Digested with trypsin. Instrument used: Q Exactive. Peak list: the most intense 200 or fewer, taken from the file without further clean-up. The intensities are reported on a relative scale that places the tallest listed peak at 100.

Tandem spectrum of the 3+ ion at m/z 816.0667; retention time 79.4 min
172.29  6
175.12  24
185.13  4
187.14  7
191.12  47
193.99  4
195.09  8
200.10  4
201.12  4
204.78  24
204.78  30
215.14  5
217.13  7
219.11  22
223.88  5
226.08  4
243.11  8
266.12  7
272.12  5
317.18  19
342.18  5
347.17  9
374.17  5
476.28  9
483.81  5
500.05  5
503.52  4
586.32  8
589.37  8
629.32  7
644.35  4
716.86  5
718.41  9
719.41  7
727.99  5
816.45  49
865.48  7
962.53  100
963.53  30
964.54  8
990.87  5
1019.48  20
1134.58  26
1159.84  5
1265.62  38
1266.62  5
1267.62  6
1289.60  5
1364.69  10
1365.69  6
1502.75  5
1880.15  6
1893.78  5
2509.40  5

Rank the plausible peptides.
FAQNVQEAGHVMGDPFEISTLR
How sure: secure

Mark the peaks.
y1 +R 175.12
y4 +STL 476.28
y5 +I 589.37
y6 +E 718.41
y7 +F 865.48
y8 +P 962.53
y10 +GD 1134.58
y11 +M 1265.62
y12 +V 1364.69
b2 +FA 219.11
b3 +Q 347.17
a2 191.12
int(TL-CO) 187.14
int(GH) 195.09
int(AQ) 200.10
int(IS) 201.12
int(TL) 215.14
int(QN) 243.11
int(AGH) 266.12
int(QNV) 342.18
int(PFE) 374.17
y6 isotope 719.41
y8 isotope 963.53
y8 2nd isotope 964.54
y11 isotope 1266.62
y11 2nd isotope 1267.62
y12 isotope 1365.69

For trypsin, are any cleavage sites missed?
Zero.

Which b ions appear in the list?
b2 and b3.